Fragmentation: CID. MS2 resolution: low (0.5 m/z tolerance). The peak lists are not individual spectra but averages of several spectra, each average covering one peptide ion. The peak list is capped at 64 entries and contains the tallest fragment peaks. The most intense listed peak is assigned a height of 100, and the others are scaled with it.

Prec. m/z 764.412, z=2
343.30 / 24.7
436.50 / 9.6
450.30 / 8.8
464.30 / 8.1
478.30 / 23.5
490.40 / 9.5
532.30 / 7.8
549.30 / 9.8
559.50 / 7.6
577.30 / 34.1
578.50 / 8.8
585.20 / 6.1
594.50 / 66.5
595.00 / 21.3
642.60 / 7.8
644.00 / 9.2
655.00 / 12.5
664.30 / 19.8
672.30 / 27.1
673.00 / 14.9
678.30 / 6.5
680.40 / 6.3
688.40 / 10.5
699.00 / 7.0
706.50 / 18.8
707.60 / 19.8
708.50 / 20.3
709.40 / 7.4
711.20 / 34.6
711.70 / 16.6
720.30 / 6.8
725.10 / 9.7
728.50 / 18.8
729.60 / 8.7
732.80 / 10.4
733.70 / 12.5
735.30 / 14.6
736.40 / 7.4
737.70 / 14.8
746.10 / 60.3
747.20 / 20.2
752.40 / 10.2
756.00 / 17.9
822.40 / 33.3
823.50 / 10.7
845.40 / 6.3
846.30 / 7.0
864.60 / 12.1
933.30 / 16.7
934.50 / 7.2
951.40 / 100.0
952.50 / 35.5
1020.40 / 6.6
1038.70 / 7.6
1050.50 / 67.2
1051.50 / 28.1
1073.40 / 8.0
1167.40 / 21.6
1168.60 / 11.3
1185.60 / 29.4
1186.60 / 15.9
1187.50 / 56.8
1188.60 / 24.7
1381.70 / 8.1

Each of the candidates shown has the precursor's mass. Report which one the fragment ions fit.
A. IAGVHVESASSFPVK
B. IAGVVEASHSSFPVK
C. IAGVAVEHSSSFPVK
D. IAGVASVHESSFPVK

IAGVHVESASSFPVK, listed as A. Looking at matched b and y ions, we get 19 for A, 14 for B, 14 for C and 15 for D.

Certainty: almost certain, 99%
Fragment matches: 343.30 is y3, 490.40 is y4, 664.30 is y6, 735.30 is y7, 822.40 is y8, 951.40 is y9, 1050.50 is y10, 1187.50 is y11, 594.50 is y11++, 644.00 is y12++, 672.30 is y13++, 478.30 is b5, 706.50 is b7, 1185.60 is b12, 1381.70 is b14, 585.20 is y11-H2O++, 699.00 is y14-H2O++, 688.40 is b7-H2O, 846.30 is b9-H2O, 1020.40 is b11-H2O, 450.30 is a5, 549.30 is a6, 678.30 is a7, 577.30 is y5 or b6, 736.40 is y7 isotope, 823.50 is y8 isotope, 952.50 is y9 isotope, 1051.50 is y10 isotope, 1186.60 is b12 isotope, 1188.60 is y11 isotope